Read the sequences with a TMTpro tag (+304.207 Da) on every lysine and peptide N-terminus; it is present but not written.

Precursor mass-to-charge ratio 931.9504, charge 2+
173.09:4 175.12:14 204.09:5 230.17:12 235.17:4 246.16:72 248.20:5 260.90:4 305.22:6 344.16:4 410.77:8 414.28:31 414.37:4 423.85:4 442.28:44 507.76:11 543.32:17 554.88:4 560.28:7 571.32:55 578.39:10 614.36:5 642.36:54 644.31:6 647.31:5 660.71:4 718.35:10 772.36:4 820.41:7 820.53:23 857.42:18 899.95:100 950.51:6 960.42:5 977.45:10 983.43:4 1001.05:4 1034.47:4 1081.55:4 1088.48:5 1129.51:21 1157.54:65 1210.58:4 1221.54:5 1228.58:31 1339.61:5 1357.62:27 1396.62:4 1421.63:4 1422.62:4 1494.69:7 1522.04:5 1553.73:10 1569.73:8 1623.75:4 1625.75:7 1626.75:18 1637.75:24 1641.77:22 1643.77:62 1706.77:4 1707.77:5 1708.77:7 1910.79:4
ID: HEAPM(ox)QMASAQDAR
Match probability: 99%
Monoisotopic mass: 1861.8736 Da
Precursor error: +6.8 ppm
Matched intensity: 62%
Backbone bonds with an ion: 9 of 13
From protein: Ras-related protein Rab-3C (Rab3c, P62823)
Protein positions: 3-16
Species: Mus musculus
Neutral mass: 1861.886 Da
Annotation:
| m/z | ion |
|---|---|
| 175.12 | y1 |
| 246.16 | y2 |
| 560.28 | y5 |
| 647.31 | y6 |
| 718.35 | y7 |
| 977.45 | y9 |
| 1221.54 | y11 |
| 1421.63 | y13 |
| 442.28 | b1 |
| 571.32 | b2 |
| 642.36 | b3 |
| 344.16 | y3-17 |
| 960.42 | y9-17 |
| 1157.54 | y11-64 |
| 1228.58 | y12-64 |
| 950.51 | b6-64 |
| 1081.55 | b7-64 |
| 1357.62 | b10-17 |
| 1553.73 | b12-64 |
| 414.28 | a1 |
| 543.32 | a2 |
| 614.36 | a3 |
| 899.95 | parent-64(2+) |
| 305.22 | whole tag |
| 1422.62 | y13 iso1 |

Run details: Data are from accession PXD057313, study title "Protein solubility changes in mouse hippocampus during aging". Source organism: Mus musculus. Conditions of this sample: run type: fraction series; material: hippocampus; fraction: 27. Peptides were generated by digestion with trypsin. Fragmentation by HCD; spectra measured on Orbitrap Exploris 480.